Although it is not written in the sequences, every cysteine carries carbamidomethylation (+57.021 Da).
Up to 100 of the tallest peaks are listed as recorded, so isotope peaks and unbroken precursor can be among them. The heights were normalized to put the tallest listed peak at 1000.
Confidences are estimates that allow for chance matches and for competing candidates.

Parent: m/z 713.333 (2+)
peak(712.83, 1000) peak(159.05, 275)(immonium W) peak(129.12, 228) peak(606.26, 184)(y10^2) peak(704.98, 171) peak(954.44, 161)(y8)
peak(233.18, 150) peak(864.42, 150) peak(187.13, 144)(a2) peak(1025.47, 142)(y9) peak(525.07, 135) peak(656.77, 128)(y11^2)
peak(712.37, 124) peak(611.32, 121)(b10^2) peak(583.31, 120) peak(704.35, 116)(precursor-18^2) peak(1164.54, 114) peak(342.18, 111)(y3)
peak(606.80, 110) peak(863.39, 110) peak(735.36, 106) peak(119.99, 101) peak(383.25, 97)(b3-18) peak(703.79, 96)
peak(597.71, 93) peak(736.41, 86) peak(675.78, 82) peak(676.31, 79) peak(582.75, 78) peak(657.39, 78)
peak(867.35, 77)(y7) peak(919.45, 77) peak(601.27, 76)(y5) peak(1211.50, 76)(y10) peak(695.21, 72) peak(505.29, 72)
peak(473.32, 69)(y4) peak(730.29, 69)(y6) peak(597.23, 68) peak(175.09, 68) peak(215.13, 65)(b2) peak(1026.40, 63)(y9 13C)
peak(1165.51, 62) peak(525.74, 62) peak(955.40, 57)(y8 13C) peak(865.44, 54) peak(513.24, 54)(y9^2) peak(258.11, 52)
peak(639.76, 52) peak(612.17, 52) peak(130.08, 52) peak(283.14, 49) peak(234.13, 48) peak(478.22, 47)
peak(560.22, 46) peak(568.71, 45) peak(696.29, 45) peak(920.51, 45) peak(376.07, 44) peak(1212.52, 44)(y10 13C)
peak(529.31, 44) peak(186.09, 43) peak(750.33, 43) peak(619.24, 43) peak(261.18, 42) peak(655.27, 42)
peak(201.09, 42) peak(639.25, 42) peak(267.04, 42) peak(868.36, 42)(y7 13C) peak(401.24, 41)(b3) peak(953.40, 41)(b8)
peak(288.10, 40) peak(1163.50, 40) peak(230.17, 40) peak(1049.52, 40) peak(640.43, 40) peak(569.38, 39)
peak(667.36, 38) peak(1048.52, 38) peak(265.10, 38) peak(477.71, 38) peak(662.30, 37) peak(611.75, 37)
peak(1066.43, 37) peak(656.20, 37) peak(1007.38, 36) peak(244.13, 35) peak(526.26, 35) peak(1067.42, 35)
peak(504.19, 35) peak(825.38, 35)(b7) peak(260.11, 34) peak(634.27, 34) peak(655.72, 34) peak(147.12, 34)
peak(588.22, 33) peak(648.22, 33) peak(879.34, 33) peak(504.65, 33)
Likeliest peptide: LTWASHEKMHEG (confidence 99%)
Modifications: none; Intensity explained: 29%; Neutral mass: 1424.651 Da; Peptide ends: one end was not made by the enzyme

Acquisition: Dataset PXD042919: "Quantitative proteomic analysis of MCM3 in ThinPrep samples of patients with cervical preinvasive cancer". Taxonomy: Homo sapiens. Conditions of this sample: material: cervical cytology cells (ThinPrep liquid-based sample); method: Orbitrap Fusion, DDA. Proteins were subjected to digestion with trypsin. Fragment m/z values are accurate only to about 0.5.